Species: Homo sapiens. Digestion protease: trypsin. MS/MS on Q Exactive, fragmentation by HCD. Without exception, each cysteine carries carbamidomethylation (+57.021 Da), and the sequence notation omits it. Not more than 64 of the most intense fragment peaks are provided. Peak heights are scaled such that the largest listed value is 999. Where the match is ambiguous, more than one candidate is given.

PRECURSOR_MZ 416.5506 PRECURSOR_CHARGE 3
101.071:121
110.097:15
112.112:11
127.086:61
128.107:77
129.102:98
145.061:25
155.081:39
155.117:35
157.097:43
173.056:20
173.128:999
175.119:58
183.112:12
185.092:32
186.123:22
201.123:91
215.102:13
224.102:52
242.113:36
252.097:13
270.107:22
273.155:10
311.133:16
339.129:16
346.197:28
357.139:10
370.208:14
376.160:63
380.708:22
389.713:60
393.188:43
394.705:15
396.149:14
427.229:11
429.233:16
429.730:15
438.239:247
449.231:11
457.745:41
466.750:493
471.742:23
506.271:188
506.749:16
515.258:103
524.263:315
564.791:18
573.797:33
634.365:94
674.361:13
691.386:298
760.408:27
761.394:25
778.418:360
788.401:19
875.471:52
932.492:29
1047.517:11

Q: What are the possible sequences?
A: TVDGPSGKLW[Dioxidation]R
Est. probability: 90%

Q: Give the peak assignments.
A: 175.119 y1, 393.188 y2, 506.271 y3, 634.365 y4, 691.386 y5, 346.197 y5^2+, 778.418 y6, 389.713 y6^2+, 875.471 y7, 438.239 y7^2+, 932.492 y8, 466.750 y8^2+, 1047.517 y9, 524.263 y9^2+, 573.797 y10^2+, 201.123 b2, 376.160 y2-17, 674.361 y5-17, 760.408 y6-18, 761.394 y6-17, 380.708 y6-18^2+, 429.233 y7-18^2+, 429.730 y7-17^2+, 457.745 y8-18^2+, 515.258 y9-18^2+, 564.791 y10-18^2+, 183.112 b2-18, 173.128 a2, 127.086 int. GP-28, 145.061 int. SG, 155.081 int. GP, 157.097 int. PS-28, 173.056 int. DG, 185.092 int. PS, 186.123 int. GK, 215.102 int. VD, 224.102 int. GPS-18, 242.113 int. GPS, 270.107 int. DGP, 273.155 int. SGK, 357.139 int. DGPS, 370.208 int. PSGK

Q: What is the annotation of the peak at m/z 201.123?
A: At m/z 201.123 the ion is b2, which denotes the first 2 residues (TV), charge 1+.

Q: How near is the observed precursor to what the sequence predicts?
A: The calculated m/z is 416.5508, so the error is -0.5 ppm.